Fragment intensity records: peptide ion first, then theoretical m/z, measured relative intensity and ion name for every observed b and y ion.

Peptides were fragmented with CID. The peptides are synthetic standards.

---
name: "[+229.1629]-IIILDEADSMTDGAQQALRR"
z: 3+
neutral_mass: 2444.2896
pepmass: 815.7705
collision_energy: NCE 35
masses: [1546.787,1431.760,1333.664,1330.713,1199.672,1136.096,1115.592,1112.640,1052.029,1014.544,997.613,995.487,938.945,926.576,899.517,882.402,842.495,824.889,797.533,771.458,760.368,682.506,667.336,643.400,623.820,569.422,558.299,515.341,507.776,456.338,450.262,386.233,343.254]
heights: [14,1,1,1,3,15,2,24,30,2,11,14,5,13,11,13,1,15,31,5,20,13,72,2,3,13,2,3,3,12,100,2,11]
ann: ["b12","b11","y12","b10","b9","b19++","y10","b8","y19++","y9","b7","y18++","y17++","b6","y8","y16++","y7","y15++","b5","y6","y14++","b4","y12++","y5","y11++","b3","y10++","y4","y9++","b2","y8++","y6++","b1"]

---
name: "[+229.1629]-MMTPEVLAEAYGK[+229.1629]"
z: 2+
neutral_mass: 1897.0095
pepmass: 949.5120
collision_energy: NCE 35
masses: [1537.813,1522.748,1465.727,1406.773,1305.725,1302.663,1231.626,1208.672,1102.584,1079.630,1031.547,980.561,918.463,867.477,819.394,796.440,690.352,667.398,596.361,593.299,492.251,434.242,433.297,376.276,361.211]
heights: [19,5,9,23,100,15,22,3,15,15,24,27,40,34,24,19,1,37,26,63,39,3,22,9,28]
ann: ["y12","b12","b11","y11","y10","b10","b9","y9","b8","y8","b7","y7","b6","y6","b5","y5","b4","y4","y3","b3","b2","y6++","y2","y1","b1"]

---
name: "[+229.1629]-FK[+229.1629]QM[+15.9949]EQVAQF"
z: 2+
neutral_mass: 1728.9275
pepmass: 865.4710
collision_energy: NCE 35
masses: [1436.797,1365.760,1138.633,782.932,734.497,718.902,683.384,633.849,569.820]
heights: [6,3,3,100,3,64,52,24,6]
ann: ["b8","b7","b5","b9++","b2","b8++","b7++","b6++","b5++"]

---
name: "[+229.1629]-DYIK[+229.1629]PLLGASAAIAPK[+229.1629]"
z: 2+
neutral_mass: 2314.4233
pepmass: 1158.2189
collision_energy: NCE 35
masses: [1971.241,1940.162,1843.109,1808.177,1772.072,1695.093,1658.988,1587.951,1516.914,1429.882,1358.845,1337.835,1301.823,1240.783,1188.739,1127.699,1075.655,1014.615,986.124,978.602,970.585,957.593,922.058,904.592,886.556,848.050,829.998,799.524,794.479,758.961,728.487,715.445,679.926,657.450,621.345,620.895,544.366,508.260,473.328,376.276,345.197]
heights: [5,3,61,1,43,25,25,9,7,15,8,67,28,2,14,14,7,25,83,90,3,9,20,5,40,13,66,4,24,15,9,10,5,8,23,3,35,8,100,23,10]
ann: ["y15","b15","b14","y14","b13","y13","b12","b11","b10","b9","b8","y12","b7","y11","b6","y10","b5","y9","y15++","b4","b15++","y8","b14++","y14++","y7","y13++","b12++","y6","b11++","b10++","y5","b9++","b8++","y4","b3","y11++","y3","b2","y2","y1","b1"]

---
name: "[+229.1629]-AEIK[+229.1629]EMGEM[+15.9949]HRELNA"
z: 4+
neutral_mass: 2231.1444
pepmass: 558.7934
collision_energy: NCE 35
masses: [747.391,739.385,715.040,677.025,673.873,639.331,609.352,602.326,596.316,580.841,544.283,543.334,536.746,515.321,508.235,450.800,443.714,430.250,370.196,204.098]
heights: [4,3,27,21,12,6,4,6,4,5,3,76,100,13,9,2,7,1,1,1]
ann: ["b9++","y6","b14+++","b13+++","b8++","b12+++","b7++","y5","b11+++","b6++","b10+++","b3","y9++","b5++","y8++","b4++","y7++","b2","y6++","y2"]

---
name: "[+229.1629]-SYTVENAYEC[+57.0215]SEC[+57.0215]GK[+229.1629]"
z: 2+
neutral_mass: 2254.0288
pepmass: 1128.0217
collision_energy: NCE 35
masses: [1938.841,1879.768,1822.746,1775.778,1674.730,1662.715,1575.662,1533.673,1446.641,1332.576,1286.610,1261.539,1157.568,1098.476,994.504,969.433,923.467,809.424,722.370,680.382,593.328,581.313,480.266,433.297,376.276,317.202]
heights: [8,5,6,19,20,13,47,4,93,48,47,72,32,64,67,57,57,100,14,40,33,40,21,10,4,4]
ann: ["y14","b14","b13","y13","y12","b12","y11","b11","b10","y9","b9","y8","b8","y7","b7","y6","b6","b5","y4","b4","y3","b3","b2","y2","y1","b1"]

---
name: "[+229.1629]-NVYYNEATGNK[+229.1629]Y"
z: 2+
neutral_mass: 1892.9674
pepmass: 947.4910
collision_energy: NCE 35
masses: [1550.769,1451.700,1355.643,1288.637,1241.600,1184.578,1125.574,1083.531,1012.494,1011.531,883.451,882.488,856.954,811.451,775.888,769.408,726.354,710.403,653.382,644.822,606.345,539.339,443.282,441.748,344.213]
heights: [4,23,5,26,3,7,25,19,48,17,38,49,100,34,4,22,3,25,10,3,31,8,20,5,22]
ann: ["y11","y10","b10","y9","b9","b8","y8","b7","b6","y7","b5","y6","b11++","y5","y11++","b4","y10++","y4","y3","y9++","b3","y2","b2","y6++","b1"]

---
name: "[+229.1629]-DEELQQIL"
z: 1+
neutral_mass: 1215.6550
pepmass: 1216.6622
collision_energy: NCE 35
masses: [1085.568,972.484,844.425,716.366,603.282,474.240,345.197]
heights: [82,100,53,28,29,9,2]
ann: ["b7","b6","b5","b4","b3","b2","b1"]

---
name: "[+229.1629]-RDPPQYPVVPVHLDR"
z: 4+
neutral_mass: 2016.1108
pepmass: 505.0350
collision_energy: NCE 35
masses: [835.478,758.917,739.422,736.410,689.888,641.361,639.357,615.007,597.835,591.827,576.665,542.293,540.289,538.970,516.303,493.766,473.930,467.777,441.579,418.243,412.235,403.230,386.271,368.709,348.206,344.538,320.182,290.146,270.648,251.153,193.639,175.119]
heights: [2,31,42,41,3,73,9,13,2,100,2,4,31,10,1,41,3,3,1,6,5,20,2,48,1,3,2,2,24,20,1,6]
ann: ["y7","y13++","b11++","y6","b10++","b9++","y5","b14+++","y10++","b8++","b13+++","b7++","y4","b12+++","y9++","b6++","y12+++","y8++","y11+++","y7++","b5++","y3","b1","y6++","b4++","y9+++","y5++","y2","y4++","b2++","b1++","y1"]

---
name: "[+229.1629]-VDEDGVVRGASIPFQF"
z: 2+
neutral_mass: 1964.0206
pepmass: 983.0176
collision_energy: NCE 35
masses: [1671.890,1636.797,1521.770,1427.769,1392.727,1314.685,1277.700,1227.653,1220.679,1156.616,1121.610,1099.594,1022.542,943.493,900.478,866.441,844.425,836.449,818.902,809.419,762.915,761.388,745.357,738.382,714.388,696.867,688.335,657.846,651.350,639.354,614.330,578.812,573.308,561.309,550.301,538.266,444.266,329.239,294.145]
heights: [4,11,19,55,17,8,81,8,4,2,7,9,13,10,100,2,16,35,5,1,20,6,9,1,19,2,79,18,4,1,2,4,7,2,2,22,31,6,2]
ann: ["b14","y15","y14","b12","y13","b11","y12","b10","y11","b9","y10","b8","y9","b7","b15++","y8","b6","b14++","y15++","y7","b13++","y14++","b5","y6","b12++","y13++","b4","b11++","y5","y12++","b10++","b9++","b3","y10++","b8++","y4","b2","b1","y2"]